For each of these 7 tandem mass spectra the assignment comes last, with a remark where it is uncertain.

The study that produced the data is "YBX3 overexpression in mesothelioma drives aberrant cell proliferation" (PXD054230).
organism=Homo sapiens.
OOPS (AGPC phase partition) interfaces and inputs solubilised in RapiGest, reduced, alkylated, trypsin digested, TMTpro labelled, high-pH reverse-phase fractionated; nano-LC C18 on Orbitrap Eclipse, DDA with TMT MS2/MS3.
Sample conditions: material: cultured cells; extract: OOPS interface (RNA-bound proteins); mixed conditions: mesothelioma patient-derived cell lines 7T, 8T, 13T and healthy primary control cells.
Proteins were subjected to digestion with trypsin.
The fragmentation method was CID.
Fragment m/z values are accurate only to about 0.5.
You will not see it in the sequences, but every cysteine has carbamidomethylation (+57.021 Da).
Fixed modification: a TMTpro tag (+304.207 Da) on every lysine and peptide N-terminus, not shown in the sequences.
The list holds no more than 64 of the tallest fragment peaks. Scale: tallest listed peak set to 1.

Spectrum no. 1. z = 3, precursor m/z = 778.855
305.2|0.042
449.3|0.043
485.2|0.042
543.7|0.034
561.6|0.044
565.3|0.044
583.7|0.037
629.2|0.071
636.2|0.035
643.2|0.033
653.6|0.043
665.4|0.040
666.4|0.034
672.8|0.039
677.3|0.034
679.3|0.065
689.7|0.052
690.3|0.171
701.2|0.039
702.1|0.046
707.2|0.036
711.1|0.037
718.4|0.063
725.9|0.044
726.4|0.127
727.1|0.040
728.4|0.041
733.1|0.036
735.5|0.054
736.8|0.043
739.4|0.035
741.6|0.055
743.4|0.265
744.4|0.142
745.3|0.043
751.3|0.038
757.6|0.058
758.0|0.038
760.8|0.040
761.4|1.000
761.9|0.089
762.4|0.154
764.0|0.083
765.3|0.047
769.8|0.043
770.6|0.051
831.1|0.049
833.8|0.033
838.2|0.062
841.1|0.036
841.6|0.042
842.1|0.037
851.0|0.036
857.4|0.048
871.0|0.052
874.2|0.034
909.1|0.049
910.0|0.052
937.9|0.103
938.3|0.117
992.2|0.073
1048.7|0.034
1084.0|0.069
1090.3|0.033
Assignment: unknown

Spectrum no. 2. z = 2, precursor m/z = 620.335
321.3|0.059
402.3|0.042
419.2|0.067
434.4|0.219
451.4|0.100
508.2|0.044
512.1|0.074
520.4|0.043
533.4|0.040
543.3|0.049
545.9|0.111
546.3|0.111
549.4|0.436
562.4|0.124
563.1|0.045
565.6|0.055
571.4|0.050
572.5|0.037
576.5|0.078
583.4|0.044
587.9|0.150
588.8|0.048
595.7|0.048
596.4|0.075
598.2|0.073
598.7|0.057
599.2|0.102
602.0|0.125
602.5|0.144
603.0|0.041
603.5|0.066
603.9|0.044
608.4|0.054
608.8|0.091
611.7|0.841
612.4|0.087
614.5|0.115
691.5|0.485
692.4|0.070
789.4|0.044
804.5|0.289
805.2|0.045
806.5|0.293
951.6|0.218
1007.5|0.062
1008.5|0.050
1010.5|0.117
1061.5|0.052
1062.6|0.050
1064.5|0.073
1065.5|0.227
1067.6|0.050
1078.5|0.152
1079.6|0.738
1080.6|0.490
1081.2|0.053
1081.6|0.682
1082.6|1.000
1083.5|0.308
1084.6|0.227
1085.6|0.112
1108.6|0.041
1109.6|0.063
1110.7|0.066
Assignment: EQELFNR, good
Annotation:
mz,ion
611.7,prec-H2O²⁺
691.5,b3
549.4,y4
806.5,y6
804.5,b4
1065.5,b6
434.4,b1
951.6,b5
562.4,b2
692.4,b3 13C
419.2,y3-NH3
789.4,y6-NH3

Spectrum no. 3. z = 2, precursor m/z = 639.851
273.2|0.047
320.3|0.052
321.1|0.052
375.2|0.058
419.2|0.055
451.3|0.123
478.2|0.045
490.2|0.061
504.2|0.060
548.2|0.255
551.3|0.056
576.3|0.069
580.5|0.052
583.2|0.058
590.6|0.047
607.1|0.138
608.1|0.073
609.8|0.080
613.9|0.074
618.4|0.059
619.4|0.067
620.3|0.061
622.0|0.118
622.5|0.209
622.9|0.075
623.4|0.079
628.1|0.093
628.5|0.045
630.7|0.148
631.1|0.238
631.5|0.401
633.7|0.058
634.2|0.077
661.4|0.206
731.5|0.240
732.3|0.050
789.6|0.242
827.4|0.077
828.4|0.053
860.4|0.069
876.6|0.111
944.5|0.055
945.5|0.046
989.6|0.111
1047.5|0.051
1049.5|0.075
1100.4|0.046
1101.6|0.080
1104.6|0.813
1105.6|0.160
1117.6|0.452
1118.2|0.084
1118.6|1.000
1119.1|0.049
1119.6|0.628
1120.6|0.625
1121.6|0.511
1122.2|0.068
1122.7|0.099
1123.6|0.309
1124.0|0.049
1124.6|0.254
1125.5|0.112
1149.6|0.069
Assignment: NEIQSIDR, good
Annotation:
mz,ion
1104.6,b7
548.2,b2
789.6,b4
731.5,y6
631.1,prec-H2O²⁺
661.4,b3
1105.6,b7 13C
989.6,b6
876.6,b5
618.4,y5
419.2,b1
732.3,y6 13C
273.2,y2-NH3

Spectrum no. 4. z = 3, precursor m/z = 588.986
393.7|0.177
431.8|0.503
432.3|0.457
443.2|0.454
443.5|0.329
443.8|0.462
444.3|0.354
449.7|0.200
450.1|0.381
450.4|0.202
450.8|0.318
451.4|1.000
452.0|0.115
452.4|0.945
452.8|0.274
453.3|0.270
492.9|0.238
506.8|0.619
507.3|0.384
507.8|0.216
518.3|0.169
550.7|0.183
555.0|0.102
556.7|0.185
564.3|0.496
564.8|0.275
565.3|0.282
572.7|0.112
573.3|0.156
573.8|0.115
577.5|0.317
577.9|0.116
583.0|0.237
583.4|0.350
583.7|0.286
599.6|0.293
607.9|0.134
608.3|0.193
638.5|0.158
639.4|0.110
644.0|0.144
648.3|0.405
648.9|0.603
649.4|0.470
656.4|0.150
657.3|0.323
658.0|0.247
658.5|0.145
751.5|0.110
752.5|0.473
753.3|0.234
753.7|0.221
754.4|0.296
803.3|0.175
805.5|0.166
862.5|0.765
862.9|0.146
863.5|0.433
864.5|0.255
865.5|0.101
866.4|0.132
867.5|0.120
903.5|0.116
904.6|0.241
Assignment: unassigned

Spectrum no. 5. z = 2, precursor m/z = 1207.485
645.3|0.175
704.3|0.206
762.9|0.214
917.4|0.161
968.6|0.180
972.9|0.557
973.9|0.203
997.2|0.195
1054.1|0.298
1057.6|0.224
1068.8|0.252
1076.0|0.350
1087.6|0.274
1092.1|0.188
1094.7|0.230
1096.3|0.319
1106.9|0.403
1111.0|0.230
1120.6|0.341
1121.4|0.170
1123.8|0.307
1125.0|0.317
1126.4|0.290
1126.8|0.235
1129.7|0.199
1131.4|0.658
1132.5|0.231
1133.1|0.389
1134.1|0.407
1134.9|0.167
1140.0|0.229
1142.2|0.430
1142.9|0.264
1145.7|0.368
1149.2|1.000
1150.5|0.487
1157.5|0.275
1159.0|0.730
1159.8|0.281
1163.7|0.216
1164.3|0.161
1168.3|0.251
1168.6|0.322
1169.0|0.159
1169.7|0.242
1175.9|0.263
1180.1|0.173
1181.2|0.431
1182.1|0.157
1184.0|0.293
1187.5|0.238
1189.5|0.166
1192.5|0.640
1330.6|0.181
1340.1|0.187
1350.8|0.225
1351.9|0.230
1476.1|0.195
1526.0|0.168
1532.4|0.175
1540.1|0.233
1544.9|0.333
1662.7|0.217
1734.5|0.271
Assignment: unknown

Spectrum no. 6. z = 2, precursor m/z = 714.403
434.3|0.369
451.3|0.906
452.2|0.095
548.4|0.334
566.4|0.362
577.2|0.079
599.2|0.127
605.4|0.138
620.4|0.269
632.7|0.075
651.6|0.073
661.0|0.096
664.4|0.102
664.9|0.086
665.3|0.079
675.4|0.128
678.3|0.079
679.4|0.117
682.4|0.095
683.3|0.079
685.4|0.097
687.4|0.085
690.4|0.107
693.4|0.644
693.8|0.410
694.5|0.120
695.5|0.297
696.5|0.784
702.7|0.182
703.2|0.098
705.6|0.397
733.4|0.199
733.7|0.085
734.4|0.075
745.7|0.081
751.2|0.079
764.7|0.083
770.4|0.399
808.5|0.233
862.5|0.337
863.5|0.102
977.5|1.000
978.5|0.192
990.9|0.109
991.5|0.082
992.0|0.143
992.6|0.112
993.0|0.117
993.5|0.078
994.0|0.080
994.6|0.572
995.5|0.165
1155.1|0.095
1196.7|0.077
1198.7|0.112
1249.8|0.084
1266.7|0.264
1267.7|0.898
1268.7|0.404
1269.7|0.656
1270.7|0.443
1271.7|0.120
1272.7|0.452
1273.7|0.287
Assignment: ESVNQDK, fair
Annotation:
mz,ion
977.5,b6
451.3,y1
994.6,y6
705.6,prec-H2O²⁺
434.3,b1
566.4,y2
862.5,b5
620.4,b3
808.5,y4
978.5,b6 13C
995.5,y6 13C
863.5,b5 13C
452.2,y1 13C

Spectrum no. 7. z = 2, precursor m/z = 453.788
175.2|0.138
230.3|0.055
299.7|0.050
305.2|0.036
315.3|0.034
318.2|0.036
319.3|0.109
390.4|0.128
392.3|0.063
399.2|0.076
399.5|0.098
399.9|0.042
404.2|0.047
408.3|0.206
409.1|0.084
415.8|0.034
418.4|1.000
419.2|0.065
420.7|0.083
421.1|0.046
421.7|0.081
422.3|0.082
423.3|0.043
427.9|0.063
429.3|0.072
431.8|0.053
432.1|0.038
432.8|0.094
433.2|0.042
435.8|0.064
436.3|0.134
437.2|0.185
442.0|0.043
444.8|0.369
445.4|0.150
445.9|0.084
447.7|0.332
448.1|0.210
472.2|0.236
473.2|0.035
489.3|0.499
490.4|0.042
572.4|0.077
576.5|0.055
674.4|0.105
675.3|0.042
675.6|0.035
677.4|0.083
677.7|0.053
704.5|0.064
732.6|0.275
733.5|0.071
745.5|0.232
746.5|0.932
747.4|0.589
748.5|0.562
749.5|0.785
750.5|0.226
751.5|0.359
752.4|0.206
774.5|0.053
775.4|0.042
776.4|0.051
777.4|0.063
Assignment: no confident match